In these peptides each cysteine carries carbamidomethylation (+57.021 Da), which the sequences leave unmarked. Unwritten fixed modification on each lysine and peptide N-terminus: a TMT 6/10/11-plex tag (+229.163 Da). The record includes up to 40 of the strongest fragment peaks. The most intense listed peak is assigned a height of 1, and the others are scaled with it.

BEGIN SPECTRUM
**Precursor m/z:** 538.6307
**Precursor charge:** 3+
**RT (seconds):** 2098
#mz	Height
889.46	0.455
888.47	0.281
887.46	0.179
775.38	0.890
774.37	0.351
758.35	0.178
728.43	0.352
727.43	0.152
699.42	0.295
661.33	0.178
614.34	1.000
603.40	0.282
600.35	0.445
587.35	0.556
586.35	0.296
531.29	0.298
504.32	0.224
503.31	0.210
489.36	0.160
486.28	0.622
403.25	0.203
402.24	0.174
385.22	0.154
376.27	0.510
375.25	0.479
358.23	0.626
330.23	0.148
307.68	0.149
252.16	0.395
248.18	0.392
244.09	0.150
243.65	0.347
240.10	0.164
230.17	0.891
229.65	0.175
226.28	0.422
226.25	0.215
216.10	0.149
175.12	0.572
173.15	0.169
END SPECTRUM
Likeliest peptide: QQQLLNEENLR (confident, 99%)
Mods: only the fixed ones
Chemical formula: C65[13C]4H117N20[15N]O23
Calculated monoisotopic mass: 1612.8736 Da
Intensity explained: 39%
Bonds covered: 8 of 10
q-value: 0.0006
Precursor neutral mass: 1612.870 Da
Stretches of unproven order: N6-E7, N9-L10
Peak assignments:
y(1) +R: 175.12
y(3) +NL: 402.24
y(4) +E: 531.29
y(6) +NE: 774.37
y(7) +L: 887.46
b(1) +Q: 358.23
b(2) +Q: 486.28
b(3) +Q: 614.34
b(4) +L: 727.43
y(3)-NH3: 385.22
a(1): 330.23
a(3): 586.35
intact tag: 230.17

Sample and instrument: Organism of origin: Homo sapiens. Experimental condition: strain: SaOS-2; material: osteosarcoma cells; tmt mix: MST4 overexpression and empty vector control, three replicates each. The protein sample was treated with trypsin for digestion. Tandem mass spectra were obtained on Orbitrap Fusion by means of HCD fragmentation.